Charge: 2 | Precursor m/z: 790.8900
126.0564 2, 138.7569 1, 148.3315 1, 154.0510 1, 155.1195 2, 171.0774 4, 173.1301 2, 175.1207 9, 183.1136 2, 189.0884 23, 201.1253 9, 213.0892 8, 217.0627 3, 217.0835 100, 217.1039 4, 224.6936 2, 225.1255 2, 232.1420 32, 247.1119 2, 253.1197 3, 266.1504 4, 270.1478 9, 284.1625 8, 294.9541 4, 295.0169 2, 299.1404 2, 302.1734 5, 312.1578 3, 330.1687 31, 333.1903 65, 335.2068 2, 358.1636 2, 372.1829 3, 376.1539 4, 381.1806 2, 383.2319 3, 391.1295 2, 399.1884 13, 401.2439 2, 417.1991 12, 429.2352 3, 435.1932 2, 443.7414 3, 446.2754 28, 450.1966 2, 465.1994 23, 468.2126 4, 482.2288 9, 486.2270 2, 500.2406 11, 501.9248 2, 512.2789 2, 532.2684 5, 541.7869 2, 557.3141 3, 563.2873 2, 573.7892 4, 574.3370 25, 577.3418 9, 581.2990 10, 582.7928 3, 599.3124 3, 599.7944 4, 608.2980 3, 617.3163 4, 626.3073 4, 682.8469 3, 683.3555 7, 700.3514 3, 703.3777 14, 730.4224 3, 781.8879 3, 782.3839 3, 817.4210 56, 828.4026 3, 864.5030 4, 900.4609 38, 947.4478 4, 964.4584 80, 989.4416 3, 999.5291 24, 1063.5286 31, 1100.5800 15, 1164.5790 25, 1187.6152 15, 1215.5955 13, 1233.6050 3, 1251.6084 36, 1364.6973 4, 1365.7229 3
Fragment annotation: b2+ = 217.0835; y8+ = 964.4584; y3+ = 333.1903; y7+ = 817.4210; y8-CH4SO+ = 900.4609; y11+ = 1251.6084; y2+ = 232.1420; y9+ = 1063.5286; b3+ = 330.1687; y4+ = 446.2754; y10+ = 1164.5790; y5+ = 574.3370; y9-CH4SO+ = 999.5291; a2+ = 189.0884; y11-CH4SO+ = 1187.6152; y10-CH4SO+ = 1100.5800; y6+ = 703.3777; b4-H2O+ = 399.1884; b4+ = 417.1991; b5-H2O+ = 500.2406; LS internal = 201.1253; y1+ = 175.1207; a3+ = 302.1734; y9++ = 532.2684; b6+ = 617.3163; y11++ = 626.3073; y12+ = 1364.6973; y10-H2O++ = 573.7892; b6-H2O+ = 599.3124; y12++ = 682.8469; prec-H2O++ iso1 = 782.3839; prec-H2O++ = 781.8879; y11-H2O+ = 1233.6050; b3-H2O+ = 312.1578; y5-NH3+ = 557.3141; y10++ = 582.7928; b7-CH4SO+ = 700.3514; LS-CO internal = 173.1301; STVM[Oxidation] internal = 435.1932; M[Oxidation]NE internal = 391.1295; LSTV internal = 401.2439; LS-H2O internal = 183.1136; VM[Oxidation] internal = 247.1119
Rank 1: SELSTVM[Oxidation]NEQITGR
ID confidence: confident, 99%
Other contenders: nothing close
Chemical formula: C63H109N19O26S
Calculated monoisotopic mass: 1579.7512 Da
Matched intensity: 79%
Protein: Dedicator of cytokinesis protein 10 (DOCK10, Q96BY6)
Position in protein: 2139-2152
Species: Homo sapiens

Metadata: Organism: Homo sapiens. Frag. method: HCD.